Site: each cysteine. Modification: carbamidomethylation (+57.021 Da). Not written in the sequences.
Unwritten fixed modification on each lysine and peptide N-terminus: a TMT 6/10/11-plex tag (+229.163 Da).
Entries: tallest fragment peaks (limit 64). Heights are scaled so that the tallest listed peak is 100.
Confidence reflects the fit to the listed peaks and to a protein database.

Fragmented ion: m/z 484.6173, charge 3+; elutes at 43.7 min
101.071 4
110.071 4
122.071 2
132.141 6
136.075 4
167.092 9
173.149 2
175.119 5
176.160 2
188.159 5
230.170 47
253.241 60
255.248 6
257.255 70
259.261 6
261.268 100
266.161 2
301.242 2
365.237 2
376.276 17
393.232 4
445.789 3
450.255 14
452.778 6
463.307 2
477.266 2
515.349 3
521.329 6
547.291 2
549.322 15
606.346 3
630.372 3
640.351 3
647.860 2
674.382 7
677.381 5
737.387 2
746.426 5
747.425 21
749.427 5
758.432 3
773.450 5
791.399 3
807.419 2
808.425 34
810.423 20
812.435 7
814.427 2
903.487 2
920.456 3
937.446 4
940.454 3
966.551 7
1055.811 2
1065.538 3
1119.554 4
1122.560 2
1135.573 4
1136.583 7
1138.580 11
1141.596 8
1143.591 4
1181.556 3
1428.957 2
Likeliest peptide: YGVQQDRK
ID confidence: 90%
Runners-up: nothing close
Modifications: only the fixed ones
Mass error: +0.2 ppm
Matched intensity: 21%
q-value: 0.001
Source protein: Cortactin (MGAL_10B060792, A0A8B6BP95)
Peak annotations:
101.071 4 immonium Q
110.071 4 unknown
122.071 2 unknown
132.141 6 unknown
136.075 4 immonium Y
167.092 9 unknown
173.149 2 unknown
175.119 5 unknown
176.160 2 unknown
188.159 5 unknown
230.170 47 tag ion
253.241 60 unknown
255.248 6 unknown
257.255 70 unknown
259.261 6 unknown
261.268 100 unknown
266.161 2 unknown
301.242 2 unknown
365.237 2 a1
376.276 17 y1
393.232 4 b1
445.789 3 unknown
450.255 14 b2
452.778 6 unknown
463.307 2 unknown
477.266 2 unknown
515.349 3 y2-17
521.329 6 a3
547.291 2 unknown
549.322 15 b3
606.346 3 unknown
630.372 3 y3-17
640.351 3 unknown
647.860 2 unknown
674.382 7 unknown
677.381 5 b4
737.387 2 unknown
746.426 5 unknown
747.425 21 unknown
749.427 5 unknown
758.432 3 y4-17
773.450 5 unknown
791.399 3 unknown
807.419 2 unknown
808.425 34 unknown
810.423 20 unknown
812.435 7 unknown
814.427 2 unknown
903.487 2 unknown
920.456 3 unknown
937.446 4 unknown
940.454 3 unknown
966.551 7 unknown
1055.811 2 unknown
1065.538 3 unknown
1119.554 4 unknown
1122.560 2 unknown
1135.573 4 unknown
1136.583 7 unknown
1138.580 11 unknown
1141.596 8 unknown
1143.591 4 unknown
1181.556 3 unknown
1428.957 2 unknown

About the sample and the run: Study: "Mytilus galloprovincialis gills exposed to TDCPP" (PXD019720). The sample originates from Mytilus galloprovincialis. The sample: run type: fraction series; material: gills; mixed conditions: control, solvent control (acetone) and TDCPP 10 µg/L at 7 and 28 days; extract: high pH reversed-phase peptide fraction; fraction: fraction 4. The protease here was trypsin. The mass spectrometer used for acquisition was LTQ Orbitrap Elite.